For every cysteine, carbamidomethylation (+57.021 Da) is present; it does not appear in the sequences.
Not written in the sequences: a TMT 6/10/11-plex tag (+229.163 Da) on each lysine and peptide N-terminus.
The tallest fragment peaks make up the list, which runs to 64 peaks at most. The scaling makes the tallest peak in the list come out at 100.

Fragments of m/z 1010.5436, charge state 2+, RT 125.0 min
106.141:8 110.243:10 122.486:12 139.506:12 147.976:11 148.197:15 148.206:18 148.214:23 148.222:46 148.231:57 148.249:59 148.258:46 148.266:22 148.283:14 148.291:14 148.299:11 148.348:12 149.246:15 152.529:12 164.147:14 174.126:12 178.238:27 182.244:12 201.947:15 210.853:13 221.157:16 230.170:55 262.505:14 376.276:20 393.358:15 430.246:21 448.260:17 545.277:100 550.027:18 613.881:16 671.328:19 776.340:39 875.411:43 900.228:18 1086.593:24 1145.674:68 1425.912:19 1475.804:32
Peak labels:
y1 +K: 376.276
y8: 1145.674
y11 +ACV: 1475.804
b2 +AE: 430.246
b3 +N(deam): 545.277
b5 +AC: 776.340
b6 +V: 875.411
intact tag: 230.170
Matches:
* AEN(deam)ACVPPFTVEVK (prob. 0.50)
Neutral mass: 2019.073 Da

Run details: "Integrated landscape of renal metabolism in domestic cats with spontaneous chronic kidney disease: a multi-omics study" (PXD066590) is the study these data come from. Sample: Felis catus. Sample conditions: material: kidney cortex. Proteolysis: trypsin. Note that the instrument was Orbitrap Fusion Lumos.